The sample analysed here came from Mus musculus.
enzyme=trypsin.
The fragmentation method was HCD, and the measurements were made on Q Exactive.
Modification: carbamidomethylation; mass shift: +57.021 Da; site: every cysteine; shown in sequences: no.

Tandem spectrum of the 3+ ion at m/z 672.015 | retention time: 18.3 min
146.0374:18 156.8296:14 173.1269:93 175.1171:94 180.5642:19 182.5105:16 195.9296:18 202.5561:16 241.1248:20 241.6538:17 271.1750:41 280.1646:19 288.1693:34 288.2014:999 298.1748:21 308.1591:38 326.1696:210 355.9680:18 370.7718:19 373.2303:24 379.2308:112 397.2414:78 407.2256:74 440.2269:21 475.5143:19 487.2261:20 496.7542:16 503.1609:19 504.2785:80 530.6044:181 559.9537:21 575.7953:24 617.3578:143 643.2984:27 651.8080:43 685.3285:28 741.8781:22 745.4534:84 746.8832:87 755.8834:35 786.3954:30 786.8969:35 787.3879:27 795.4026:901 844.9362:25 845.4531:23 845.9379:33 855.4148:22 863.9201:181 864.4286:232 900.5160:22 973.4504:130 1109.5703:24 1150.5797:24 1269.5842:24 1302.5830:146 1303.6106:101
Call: (pyro)-QLTVPARDGTSCKLTDLR
Confidence: 0.99
Alternative assignments: nothing close
Mods: cyclisation to pyroglutamate on the N-terminus; Explained intensity: 71%; Bond coverage: 9 of 17; Source protein: ADAMTS-like protein 2 (Adamtsl2, Q7TSK7); Residues the ladder does not order: Q1-T3, A6-D8, G9-C12, T15-D16
Labelled peaks:
146.0374 18 ?
156.8296 14 ?
173.1269 93 ?
175.1171 94 y1
180.5642 19 ?
182.5105 16 ?
195.9296 18 ?
202.5561 16 ?
241.1248 20 ?
241.6538 17 ?
271.1750 41 y2-NH3
280.1646 19 ?
288.1693 34 ?
288.2014 999 y2
298.1748 21 a3
308.1591 38 b3-H2O
326.1696 210 b3
355.9680 18 ?
370.7718 19 ?
373.2303 24 y6++
379.2308 112 ?
397.2414 78 ?
407.2256 74 b4-H2O
440.2269 21 ?
475.5143 19 ?
487.2261 20 ?
496.7542 16 ?
503.1609 19 ?
504.2785 80 y4
530.6044 181 ?
559.9537 21 ?
575.7953 24 y10++
617.3578 143 y5
643.2984 27 ?
651.8080 43 ?
685.3285 28 ?
741.8781 22 ?
745.4534 84 y6
746.8832 87 y13++
755.8834 35 b14++
786.3954 30 y14-H2O++
786.8969 35 y14-NH3++
787.3879 27 ?
795.4026 901 y14++
844.9362 25 y15++
845.4531 23 ?
845.9379 33 ?
855.4148 22 b16-NH3++
863.9201 181 b16++
864.4286 232 b16++ iso1
900.5160 22 ?
973.4504 130 ?
1109.5703 24 ?
1150.5797 24 y10
1269.5842 24 b12
1302.5830 146 ?
1303.6106 101 ?